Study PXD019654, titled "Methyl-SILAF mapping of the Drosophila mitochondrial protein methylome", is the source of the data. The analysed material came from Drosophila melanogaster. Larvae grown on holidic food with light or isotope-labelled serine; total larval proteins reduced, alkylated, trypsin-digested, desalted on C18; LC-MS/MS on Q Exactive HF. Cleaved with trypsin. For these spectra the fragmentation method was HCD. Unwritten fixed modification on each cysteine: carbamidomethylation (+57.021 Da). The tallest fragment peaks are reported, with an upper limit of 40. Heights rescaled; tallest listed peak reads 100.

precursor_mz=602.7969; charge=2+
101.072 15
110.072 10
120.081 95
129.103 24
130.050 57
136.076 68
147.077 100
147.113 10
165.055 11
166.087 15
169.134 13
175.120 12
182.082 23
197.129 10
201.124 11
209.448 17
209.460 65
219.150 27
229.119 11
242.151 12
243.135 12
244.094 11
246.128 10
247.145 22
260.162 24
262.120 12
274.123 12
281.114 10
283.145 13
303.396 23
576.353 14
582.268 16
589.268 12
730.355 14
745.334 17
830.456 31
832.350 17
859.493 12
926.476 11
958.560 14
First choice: CLSEVQDLIQ
Estimated confidence: good
Molecular formula: C50H85N13O19S; Mass error: -1.1 ppm; Bonds covered: 5 of 9; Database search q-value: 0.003; Observed mass: 1203.579 Da; Stretches of unproven order: C1-L2, S3-V5, Q6-D7
Peak assignments:
mz,ion
147.077,y1
130.050,y1-NH3
260.162,y2
832.350,b7
101.072,immonium Q
274.123,b2
589.268,b5
243.135,y2-NH3
242.151,y2-H2O
246.128,a2